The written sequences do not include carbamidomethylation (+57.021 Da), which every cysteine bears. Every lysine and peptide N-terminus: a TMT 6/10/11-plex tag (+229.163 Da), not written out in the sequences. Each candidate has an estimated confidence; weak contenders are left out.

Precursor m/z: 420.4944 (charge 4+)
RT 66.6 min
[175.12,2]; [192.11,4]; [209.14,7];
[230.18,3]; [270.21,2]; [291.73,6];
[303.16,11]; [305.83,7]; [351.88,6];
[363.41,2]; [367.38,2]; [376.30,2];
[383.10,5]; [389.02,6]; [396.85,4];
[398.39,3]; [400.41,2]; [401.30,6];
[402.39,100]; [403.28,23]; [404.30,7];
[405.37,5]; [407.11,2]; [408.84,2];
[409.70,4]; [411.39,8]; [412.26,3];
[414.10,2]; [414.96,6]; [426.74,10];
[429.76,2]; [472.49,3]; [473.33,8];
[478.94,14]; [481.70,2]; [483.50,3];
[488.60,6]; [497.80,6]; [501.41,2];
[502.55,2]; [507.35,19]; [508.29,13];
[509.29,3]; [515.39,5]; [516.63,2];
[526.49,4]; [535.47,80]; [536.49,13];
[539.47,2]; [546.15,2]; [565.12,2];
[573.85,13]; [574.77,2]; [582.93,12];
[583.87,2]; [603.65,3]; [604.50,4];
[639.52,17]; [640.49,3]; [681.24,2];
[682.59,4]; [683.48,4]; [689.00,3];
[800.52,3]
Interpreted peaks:
mz,ion
175.12,y1 +R
303.16,y2 +Q
515.39,y4 +LV
800.52,y7 +PTS
478.94,y8²⁺ +R
535.47,y9²⁺ +L
473.33,b3 +GDA
582.93,b9²⁺
573.85,b9-H2O²⁺
402.39,y3 or b2
426.74,y11³⁺ or b10³⁺
639.52,y11²⁺ or b10²⁺
Best match: GDAHLRPTSLVQR (prob. 0.99)
Modified residues: only the fixed ones; Monoisotopic mass: 1677.9477 Da; Mass error: +0.4 ppm; Share of listed intensity explained: 53%; Cleavages seen: 7 of 12; Protein's organism: Homo sapiens; Observed mass: 1677.948 Da; Residues the ladder does not order: G1-A3, P7-S9, L10-V11

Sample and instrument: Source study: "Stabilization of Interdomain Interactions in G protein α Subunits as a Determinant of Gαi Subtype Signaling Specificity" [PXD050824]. The sample comes from Homo sapiens. The peptides result from digestion with trypsin. MS2 spectra: CID, acquired on Orbitrap Fusion. Fragment tolerance: 0.5 m/z.